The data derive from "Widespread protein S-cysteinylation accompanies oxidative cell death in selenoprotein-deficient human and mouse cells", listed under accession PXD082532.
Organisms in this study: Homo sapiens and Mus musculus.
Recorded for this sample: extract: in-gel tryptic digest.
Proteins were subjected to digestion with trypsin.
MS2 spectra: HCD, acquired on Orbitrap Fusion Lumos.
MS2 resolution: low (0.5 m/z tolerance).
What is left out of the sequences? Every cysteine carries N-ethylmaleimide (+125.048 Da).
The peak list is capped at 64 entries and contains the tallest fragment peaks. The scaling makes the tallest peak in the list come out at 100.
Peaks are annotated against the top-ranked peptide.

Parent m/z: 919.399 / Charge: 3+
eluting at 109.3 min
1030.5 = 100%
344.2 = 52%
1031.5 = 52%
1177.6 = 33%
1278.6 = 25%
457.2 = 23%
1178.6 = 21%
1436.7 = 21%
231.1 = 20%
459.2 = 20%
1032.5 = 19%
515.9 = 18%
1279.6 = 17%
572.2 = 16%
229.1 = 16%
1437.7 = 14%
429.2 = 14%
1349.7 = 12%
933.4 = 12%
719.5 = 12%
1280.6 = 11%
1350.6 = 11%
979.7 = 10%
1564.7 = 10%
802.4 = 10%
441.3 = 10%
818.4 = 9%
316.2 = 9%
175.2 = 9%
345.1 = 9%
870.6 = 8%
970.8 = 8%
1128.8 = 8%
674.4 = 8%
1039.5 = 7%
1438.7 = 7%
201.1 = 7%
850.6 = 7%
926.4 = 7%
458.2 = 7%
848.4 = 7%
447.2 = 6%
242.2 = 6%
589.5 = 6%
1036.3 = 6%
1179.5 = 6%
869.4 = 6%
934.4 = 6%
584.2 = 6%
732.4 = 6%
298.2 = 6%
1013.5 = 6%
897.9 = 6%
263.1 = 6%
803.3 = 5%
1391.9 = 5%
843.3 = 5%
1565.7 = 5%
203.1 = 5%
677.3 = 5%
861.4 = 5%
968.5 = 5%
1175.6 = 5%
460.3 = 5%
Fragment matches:
mz,ion
175.2,y1 +R
674.4,y5
802.4,y6 +Q
933.4,y7 +M
1030.5,y8 +P
515.9,y8++
1177.6,y9 +F
589.5,y9++
1278.6,y10 +T
1349.7,y11 +A
1436.7,y12 +S
1564.7,y14 +GA
818.4,y15++ +A
229.1,b2 +(ac)-AD
344.2,b3 +D
457.2,b4 +L
572.2,b5 +D
848.4,b7 +FE
1013.5,y8-NH3
201.1,a2
316.2,a3
429.2,a4 or y4-NH3
458.2,b4 isotope
803.3,y6 isotope
934.4,y7 isotope
1031.5,y8 isotope
1178.6,y9 isotope
1279.6,y10 isotope
1350.6,y11 isotope
1437.7,y12 isotope
1565.7,y14 isotope
Best match: (ac)-ADDLDFETGDAGASATFPMQCSALR, probability 99%
PTMs: acetylation on the N-terminus | Molecular formula: C116H174N30O44S2 | Intensity explained: 68% | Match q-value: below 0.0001